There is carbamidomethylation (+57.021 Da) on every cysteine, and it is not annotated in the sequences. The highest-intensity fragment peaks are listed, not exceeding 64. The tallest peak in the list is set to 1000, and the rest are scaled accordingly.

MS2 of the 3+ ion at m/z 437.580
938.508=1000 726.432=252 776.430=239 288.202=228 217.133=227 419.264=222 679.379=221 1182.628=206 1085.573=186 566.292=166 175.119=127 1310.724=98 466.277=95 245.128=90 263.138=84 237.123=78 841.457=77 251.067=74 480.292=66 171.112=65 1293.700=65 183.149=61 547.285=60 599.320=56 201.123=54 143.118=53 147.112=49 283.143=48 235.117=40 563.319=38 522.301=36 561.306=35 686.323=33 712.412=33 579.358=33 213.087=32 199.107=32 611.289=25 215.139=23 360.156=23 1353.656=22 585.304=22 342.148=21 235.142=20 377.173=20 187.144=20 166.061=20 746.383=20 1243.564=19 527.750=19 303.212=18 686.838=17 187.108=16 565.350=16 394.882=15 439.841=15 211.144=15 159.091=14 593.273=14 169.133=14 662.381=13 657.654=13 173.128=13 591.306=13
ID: unassigned

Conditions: The sample was obtained from Homo sapiens. Sample conditions: material: kidney glomeruli (laser-microdissected, FFPE biopsy); clinical group: membranous nephropathy. Protease for the digest: trypsin. The peptides were measured on Q Exactive.